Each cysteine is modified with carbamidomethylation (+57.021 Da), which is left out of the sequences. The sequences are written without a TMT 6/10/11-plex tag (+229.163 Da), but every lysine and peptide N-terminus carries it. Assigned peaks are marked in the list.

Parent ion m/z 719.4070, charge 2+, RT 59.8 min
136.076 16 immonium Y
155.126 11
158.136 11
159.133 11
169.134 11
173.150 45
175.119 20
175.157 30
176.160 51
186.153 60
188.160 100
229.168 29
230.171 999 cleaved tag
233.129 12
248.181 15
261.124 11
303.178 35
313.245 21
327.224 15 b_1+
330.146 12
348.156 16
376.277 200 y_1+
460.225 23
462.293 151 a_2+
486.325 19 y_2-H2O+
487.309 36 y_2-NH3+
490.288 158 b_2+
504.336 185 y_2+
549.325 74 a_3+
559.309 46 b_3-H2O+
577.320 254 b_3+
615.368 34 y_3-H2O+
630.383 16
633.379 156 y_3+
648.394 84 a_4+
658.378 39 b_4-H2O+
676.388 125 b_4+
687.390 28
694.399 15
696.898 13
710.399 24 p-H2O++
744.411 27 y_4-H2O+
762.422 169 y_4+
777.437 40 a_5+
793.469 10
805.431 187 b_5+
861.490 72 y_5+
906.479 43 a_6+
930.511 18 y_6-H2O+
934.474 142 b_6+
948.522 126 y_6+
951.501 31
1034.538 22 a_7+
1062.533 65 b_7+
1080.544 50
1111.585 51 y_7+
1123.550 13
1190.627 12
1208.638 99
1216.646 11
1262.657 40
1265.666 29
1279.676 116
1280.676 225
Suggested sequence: PYSVEEQK
Match confidence: 0.99
Mods: only the fixed ones
Error: +5.4 ppm
Protein's organism: Mus musculus
Observed mass: 1436.799 Da

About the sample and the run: The biological source of the sample is Mus musculus. Experimental condition: material: spinal cord, Triton X-100 insoluble fraction; extract: 0.5% Triton X-100 insoluble fraction. Digestion of the proteins employed trypsin. Note that the instrument was Orbitrap Fusion Lumos.